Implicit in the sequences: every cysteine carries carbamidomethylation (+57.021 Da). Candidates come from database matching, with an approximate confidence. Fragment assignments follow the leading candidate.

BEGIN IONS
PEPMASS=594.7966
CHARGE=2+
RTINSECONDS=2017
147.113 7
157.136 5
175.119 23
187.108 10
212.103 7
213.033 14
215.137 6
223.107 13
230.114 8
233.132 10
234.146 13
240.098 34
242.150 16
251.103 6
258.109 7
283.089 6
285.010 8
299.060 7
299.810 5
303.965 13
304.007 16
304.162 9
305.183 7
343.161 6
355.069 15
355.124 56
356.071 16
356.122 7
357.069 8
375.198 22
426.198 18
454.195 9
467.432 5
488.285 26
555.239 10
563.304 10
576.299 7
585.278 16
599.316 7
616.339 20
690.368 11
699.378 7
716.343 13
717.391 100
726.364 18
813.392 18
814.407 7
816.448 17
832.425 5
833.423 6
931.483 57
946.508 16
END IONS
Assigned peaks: 175.119 = y(1) +R, 304.162 = y(2) +E, 375.198 = y(3) +A, 488.285 = y(4) +L, 616.339 = y(5) +Q, 717.391 = y(6) +T, 816.448 = y(7) +V, 931.483 = y(8) +D, 258.109 = b(2) +EQ, 599.316 = y(5)-NH3, 699.378 = y(6)-H2O, 240.098 = b(2)-H2O, 355.124 = b(3)-H2O, 454.195 = b(4)-H2O, 555.239 = b(5)-H2O, 230.114 = a(2), 242.150 = int. QL, 343.161 = int. QDV
Best candidate: EQDVTQLAER
Estimated confidence: 99%
Mods: none; Chemical formula: C48H81N15O20; Theoretical neutral mass: 1187.5782 Da; Error: +0.4 ppm; Backbone bonds with an ion: 8 of 9; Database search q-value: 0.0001; Source protein: Epidermal growth factor receptor kinase substrate 8a isoform X1 (eps8a, A0AC58J5T6); Location: 448-457; Species: Danio rerio

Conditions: Taxonomy: Danio rerio. Experimental condition: material: photoreceptor outer segments (retina); genotype: bbs1 knockout; time: adult, 5 months; extract: sucrose gradient enriched outer segments. Peptides were generated by digestion with trypsin. Note that the data were acquired on Q Exactive HF with HCD fragmentation.